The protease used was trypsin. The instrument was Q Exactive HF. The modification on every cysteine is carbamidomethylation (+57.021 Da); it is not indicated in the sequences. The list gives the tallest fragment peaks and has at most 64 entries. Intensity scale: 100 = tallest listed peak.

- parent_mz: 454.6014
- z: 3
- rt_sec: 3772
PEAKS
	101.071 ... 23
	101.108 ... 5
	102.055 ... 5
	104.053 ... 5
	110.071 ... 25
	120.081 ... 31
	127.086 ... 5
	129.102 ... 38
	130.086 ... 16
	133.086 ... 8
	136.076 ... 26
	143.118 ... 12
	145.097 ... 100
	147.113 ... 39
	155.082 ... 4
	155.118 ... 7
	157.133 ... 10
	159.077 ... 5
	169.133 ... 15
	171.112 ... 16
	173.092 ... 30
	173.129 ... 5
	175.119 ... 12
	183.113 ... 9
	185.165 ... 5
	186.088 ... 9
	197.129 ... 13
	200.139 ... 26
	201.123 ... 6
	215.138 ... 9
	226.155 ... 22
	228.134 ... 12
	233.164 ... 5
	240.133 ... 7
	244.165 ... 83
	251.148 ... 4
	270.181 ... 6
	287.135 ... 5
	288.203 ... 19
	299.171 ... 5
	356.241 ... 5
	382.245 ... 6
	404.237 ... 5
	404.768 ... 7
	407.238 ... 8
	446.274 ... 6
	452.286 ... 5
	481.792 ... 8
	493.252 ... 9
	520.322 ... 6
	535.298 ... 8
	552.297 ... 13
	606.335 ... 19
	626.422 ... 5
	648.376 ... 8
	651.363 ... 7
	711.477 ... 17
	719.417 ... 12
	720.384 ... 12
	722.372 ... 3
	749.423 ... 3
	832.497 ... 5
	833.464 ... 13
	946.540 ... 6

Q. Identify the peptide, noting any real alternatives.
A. TANLAGAHGVIIPK
How sure: confident

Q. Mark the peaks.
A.
147.113	y1 +K
244.165	y2 +P
626.422	y6
382.245	y7++ +H
446.274	y9++ +GA
481.792	y10++ +A
173.092	b2 +TA
287.135	b3 +N
129.102	y1-H2O
130.086	y1-NH3
226.155	y2-H2O
155.082	b2-H2O
145.097	a2
270.181	int GVI
299.171	int ANL
407.238	int HGVI
101.108	imm K
110.071	imm H

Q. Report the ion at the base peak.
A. It is a2 at m/z 145.097: the first 2 residues (TA), charge 1+, minus CO.

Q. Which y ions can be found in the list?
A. y1, y2, y6, y7, y9 and y10.

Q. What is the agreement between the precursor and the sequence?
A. Calculation gives m/z 454.6015, hence an error of -0.2 ppm.

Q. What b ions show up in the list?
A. b2 and b3.